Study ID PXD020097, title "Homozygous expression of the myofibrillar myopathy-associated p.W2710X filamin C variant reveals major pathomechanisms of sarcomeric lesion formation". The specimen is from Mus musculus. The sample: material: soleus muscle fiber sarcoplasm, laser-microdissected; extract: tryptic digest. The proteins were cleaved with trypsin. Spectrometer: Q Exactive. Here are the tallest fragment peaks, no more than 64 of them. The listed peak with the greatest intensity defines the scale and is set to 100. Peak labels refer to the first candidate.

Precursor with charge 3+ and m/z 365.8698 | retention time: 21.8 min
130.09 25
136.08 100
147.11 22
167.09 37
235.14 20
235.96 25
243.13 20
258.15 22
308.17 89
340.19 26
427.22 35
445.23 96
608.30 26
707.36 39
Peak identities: 147.11 y1 +K, 308.17 b2 +[Carbamidomethyl]-IH, 445.23 b3 +H, 608.30 b4 +Y, 707.36 b5 +V, 130.09 y1-NH3, 258.15 y2-H2O, 427.22 b3-H2O, 243.13 int. IE, 136.08 imm(Y)
Best candidate: [Carbamidomethyl]-IHHYVIEK, probability 60%; or IH[Carbamidomethyl]HYVIEK, probability 15%
Too few site-determining ions to place the modification firmly.